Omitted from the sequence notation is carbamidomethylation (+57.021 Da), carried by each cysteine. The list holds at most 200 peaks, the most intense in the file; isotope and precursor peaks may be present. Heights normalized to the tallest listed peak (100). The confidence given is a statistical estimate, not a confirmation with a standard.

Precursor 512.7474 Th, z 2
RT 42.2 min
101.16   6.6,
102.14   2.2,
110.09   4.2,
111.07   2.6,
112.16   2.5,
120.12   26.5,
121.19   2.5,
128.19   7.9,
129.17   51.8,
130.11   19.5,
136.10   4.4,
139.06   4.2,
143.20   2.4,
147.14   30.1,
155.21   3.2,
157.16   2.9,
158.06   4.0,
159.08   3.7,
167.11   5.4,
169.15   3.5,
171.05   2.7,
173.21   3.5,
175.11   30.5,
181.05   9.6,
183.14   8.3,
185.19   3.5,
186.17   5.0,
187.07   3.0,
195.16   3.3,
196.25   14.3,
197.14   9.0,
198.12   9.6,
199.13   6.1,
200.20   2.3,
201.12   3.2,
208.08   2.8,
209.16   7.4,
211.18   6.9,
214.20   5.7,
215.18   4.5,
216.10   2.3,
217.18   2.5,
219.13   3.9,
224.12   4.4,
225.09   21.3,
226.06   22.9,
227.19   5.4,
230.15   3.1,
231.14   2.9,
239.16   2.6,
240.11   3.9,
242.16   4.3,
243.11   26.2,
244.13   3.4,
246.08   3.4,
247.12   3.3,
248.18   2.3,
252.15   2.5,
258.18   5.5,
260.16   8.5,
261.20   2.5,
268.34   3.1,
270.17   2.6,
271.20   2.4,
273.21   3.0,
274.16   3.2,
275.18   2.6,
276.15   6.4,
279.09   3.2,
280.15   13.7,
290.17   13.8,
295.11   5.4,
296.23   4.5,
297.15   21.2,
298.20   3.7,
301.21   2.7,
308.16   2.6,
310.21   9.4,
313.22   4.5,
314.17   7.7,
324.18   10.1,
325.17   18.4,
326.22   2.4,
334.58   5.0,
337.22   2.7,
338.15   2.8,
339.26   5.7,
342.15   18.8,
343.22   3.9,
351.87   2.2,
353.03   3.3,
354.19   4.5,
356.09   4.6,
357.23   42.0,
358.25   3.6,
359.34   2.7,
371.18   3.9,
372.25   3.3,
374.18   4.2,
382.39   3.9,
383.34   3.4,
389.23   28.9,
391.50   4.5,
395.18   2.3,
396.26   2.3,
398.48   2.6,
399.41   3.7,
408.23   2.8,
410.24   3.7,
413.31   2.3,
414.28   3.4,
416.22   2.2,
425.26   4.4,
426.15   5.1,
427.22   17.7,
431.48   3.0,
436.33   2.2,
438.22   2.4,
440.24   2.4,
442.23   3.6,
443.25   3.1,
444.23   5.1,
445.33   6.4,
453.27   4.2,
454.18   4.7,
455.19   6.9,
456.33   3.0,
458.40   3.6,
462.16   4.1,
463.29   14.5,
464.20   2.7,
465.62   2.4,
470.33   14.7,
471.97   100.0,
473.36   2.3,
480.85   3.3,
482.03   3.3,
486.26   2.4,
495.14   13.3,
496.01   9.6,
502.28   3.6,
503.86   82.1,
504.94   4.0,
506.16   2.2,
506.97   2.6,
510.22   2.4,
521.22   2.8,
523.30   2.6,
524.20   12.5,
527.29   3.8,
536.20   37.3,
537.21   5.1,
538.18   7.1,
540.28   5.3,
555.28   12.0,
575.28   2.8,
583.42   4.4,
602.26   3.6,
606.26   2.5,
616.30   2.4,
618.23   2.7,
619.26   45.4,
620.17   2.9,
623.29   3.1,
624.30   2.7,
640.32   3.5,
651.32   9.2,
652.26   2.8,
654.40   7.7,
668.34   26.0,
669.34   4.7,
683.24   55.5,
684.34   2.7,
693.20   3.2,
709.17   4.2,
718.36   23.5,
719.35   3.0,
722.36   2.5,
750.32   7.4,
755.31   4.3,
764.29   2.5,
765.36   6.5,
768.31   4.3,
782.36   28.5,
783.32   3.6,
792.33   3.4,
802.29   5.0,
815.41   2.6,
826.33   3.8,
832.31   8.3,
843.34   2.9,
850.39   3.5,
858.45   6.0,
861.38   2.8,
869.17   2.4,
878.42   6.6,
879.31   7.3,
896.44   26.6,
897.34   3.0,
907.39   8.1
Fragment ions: 175.11: y1, 290.17: y2, 389.23: y3, 536.20: y4, 683.24: y5, 782.36: y6, 896.44: y7, 243.11: b2, 342.15: b3, 850.39: b7, 225.09: b2-H2O, 226.06: b2-NH3, 324.18: b3-H2O, 325.17: b3-NH3, 618.23: b5-H2O, 619.26: b5-NH3, 718.36: b6-NH3, 832.31: b7-H2O, 314.17: a3, 503.86: parent-H2O²⁺, 120.12: Imm-F, 537.21: y4+i, 620.17: b5-NH3+i, 684.34: y5+i, 719.35: b6-NH3+i, 783.32: y6+i, 897.34: y7+i
Match: QNVFM(ox)VDR, 0.99
Modifications: oxidation on M5; Mass error: -0.5 ppm; Bond coverage: 7 of 7; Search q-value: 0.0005; Observed mass: 1023.480 Da; Order not shown by the fragments: none

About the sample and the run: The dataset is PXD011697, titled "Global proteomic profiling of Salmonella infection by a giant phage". Sample: Salmonella phage SPN3US. Conditions of this sample: material: cells; medium: M9CA medium with glucose. The protease used was trypsin. The peptides were measured on Orbitrap Fusion Lumos. Low-resolution MS/MS; allow 0.5 m/z on fragment masses.